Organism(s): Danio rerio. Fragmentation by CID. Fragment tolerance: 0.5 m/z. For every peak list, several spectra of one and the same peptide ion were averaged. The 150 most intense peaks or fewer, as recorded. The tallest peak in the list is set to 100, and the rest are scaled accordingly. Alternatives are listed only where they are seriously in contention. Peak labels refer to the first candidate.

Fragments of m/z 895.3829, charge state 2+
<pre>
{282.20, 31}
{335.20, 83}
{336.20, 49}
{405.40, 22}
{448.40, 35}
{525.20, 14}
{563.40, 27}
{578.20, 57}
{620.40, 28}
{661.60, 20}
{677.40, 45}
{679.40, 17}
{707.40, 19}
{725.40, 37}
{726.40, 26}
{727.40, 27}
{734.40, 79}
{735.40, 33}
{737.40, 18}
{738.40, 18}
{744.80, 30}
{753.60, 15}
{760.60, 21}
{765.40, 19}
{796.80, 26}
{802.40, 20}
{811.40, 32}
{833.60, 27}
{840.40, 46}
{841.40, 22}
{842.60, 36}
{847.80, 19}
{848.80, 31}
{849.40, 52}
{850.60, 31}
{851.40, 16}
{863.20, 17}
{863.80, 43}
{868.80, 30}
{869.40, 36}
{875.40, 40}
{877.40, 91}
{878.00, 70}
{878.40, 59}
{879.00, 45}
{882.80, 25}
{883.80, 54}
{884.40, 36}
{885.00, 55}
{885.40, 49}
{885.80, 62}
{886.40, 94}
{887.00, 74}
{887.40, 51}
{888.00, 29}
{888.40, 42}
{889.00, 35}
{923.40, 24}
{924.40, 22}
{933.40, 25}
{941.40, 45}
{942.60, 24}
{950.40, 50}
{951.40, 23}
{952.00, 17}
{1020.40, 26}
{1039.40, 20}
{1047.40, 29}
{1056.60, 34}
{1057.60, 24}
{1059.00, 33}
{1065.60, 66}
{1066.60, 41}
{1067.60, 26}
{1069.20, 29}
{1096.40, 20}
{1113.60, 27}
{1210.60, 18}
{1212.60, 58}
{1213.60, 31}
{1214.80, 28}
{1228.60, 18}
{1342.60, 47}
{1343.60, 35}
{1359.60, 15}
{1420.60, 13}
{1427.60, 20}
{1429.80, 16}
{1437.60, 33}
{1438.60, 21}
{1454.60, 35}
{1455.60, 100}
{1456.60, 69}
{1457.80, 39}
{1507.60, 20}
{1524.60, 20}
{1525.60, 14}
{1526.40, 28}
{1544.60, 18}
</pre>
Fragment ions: y3 335.20 | y4 448.40 | y5 563.40 | y6 620.40 | y7 677.40 | y8 734.40 | y9 849.40 | y10 950.40 | y11 1065.60 | y12 1212.60 | y13 1343.60 | b5 578.20 | b6 725.40 | b7 840.40 | b8 941.40 | b13 1342.60 | b14 1455.60 | y10-NH3 933.40 | b6-H2O 707.40 | b8-H2O 923.40 | b14-H2O 1437.60 | b15-H2O 1524.60 | a14 1427.60 | p-H2O++ 886.40 | y8 M+1 735.40 | b7 M+1 841.40 | y9 M+1 850.60 | b8 M+1 942.60 | y10 M+1 951.40 | y11 M+1 1066.60 | y12 M+1 1213.60 | b14-H2O M+1 1438.60 | b14 M+1 1456.60 | b15-H2O M+1 1525.60
Interpretation: (ac)-AAFDMFDTDGGGDISTK
Conf.: almost certain
Theoretical neutral mass: 1788.7512 Da
Explained intensity: 41%
Bonds covered: 11 of 16